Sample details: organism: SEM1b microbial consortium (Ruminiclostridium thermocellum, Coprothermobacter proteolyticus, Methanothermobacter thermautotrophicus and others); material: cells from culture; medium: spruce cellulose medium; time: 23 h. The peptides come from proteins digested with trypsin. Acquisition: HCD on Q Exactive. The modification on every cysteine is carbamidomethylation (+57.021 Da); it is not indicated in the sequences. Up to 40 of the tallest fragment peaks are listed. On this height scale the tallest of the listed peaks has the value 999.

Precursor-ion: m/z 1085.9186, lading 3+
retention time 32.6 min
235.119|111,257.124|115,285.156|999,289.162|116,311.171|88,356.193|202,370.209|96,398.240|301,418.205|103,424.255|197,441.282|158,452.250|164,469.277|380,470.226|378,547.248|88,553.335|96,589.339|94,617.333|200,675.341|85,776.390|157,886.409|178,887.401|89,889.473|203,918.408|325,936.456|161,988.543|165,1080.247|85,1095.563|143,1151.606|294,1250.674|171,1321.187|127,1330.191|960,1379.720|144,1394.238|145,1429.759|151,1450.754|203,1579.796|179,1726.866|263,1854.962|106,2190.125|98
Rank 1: GQVLAKPGTITPHTKFEAEVYVLTKEEGGR - very strong, 99%
Molecular formula: C146H235N39O45 | Calculated mass: 3254.7299 Da | Intensity explained: 76% | Cleavages seen: 19 of 29 | Protein match: Elongation factor Tu (tuf, A0A1H3D2Z4) | Protein's organism: Tepidimicrobium xylanilyticum | Order not shown by the fragments: G1-V3, P7-T11, P12-T14, G28-R30
Ion assignments: PH internal (235.119), b3+ (285.156), y3+ (289.162), b4+ (398.240), y4+ (418.205), a5+ (441.282), b5-NH3+ (452.250), b5+ (469.277), y5+ (547.248), y11-NH3++ (617.333), y6+ (675.341), y7+ (776.390), y8+ (889.473), y9+ (988.543), precursor-NH3+++ (1080.247), y19++ (1095.563), y10+ (1151.606), y11+ (1250.674), y24-H2O++ (1321.187), y24++ (1330.191), y12+ (1379.720), y25++ (1394.238), y26++ (1429.759), y13+ (1450.754), y14+ (1579.796), y15+ (1726.866), y16+ (1854.962), y19+ (2190.125)